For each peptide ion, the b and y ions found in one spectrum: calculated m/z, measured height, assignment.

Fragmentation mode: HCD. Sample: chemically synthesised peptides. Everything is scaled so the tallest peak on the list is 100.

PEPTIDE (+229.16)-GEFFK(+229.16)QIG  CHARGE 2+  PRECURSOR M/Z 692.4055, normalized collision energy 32
#1 287.192;7 (b1)
#2 416.234;25 (b2)
#3 534.318;36 (b5++)
#4 563.303;12 (b3)
#5 598.347;100 (b6++)
#6 654.889;83 (b7++)
#7 674.440;17 (y4)
#8 710.371;10 (b4)
#9 821.508;9 (y5)
#10 968.577;13 (y6)
#11 1067.629;2 (b5)
#12 1097.619;5 (y7)

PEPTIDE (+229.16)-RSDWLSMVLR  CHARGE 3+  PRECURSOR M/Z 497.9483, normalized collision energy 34
#1 175.119;12 (y1)
#2 193.639;1 (b1++)
#3 237.155;1 (b2++)
#4 288.203;1 (y2)
#5 294.669;100 (b3++)
#6 387.271;3 (y3)
#7 387.708;5 (b4++)
#8 444.250;4 (b5++)
#9 487.766;5 (b6++)
#10 518.312;4 (y4)
#11 553.287;9 (b7++)
#12 553.787;5 (y9++)
#13 588.330;1 (b3)
#14 602.821;8 (b8++)
#15 605.344;12 (y5)
#16 659.363;2 (b9++)
#17 718.428;3 (y6)
#18 904.507;12 (y7)

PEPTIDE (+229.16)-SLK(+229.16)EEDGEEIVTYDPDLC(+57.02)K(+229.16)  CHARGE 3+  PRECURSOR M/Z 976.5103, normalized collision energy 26
#1 376.276;1 (y1)
#2 431.239;3 (y5++)
#3 458.797;1 (b4++)
#4 488.752;1 (y6++)
#5 523.318;1 (b5++)
#6 536.306;2 (y2)
#7 570.284;1 (y7++)
#8 580.832;7 (b6++)
#9 620.808;1 (y8++)
#10 649.390;2 (y3)
#11 670.342;1 (y9++)
#12 673.864;1 (b8++)
#13 738.385;5 (b9++)
#14 764.417;1 (y4)
#15 794.927;10 (b10++)
#16 844.461;12 (b11++)
#17 861.470;12 (y5)
#18 894.985;6 (b12++)
#19 976.497;100 (y6)
#20 1034.030;14 (b14++)
#21 1139.560;2 (y7)
#22 1140.070;1 (b16++)
#23 1196.612;1 (b17++)
#24 1240.608;3 (y8)
#25 1276.628;1 (b18++)
#26 1339.677;1 (y9)

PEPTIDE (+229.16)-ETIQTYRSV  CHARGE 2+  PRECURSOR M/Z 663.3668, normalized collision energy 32
#1 118.086;2 (y1)
#2 205.118;26 (y2)
#3 359.213;47 (b1)
#4 361.219;6 (y3)
#5 460.260;30 (b2)
#6 524.283;9 (y4)
#7 561.311;100 (b7++)
#8 573.345;34 (b3)
#9 604.827;30 (b8++)
#10 625.330;11 (y5)
#11 701.403;45 (b4)
#12 753.389;15 (y6)
#13 802.451;38 (b5)
#14 866.473;13 (y7)
#15 965.514;13 (b6)
#16 967.521;34 (y8)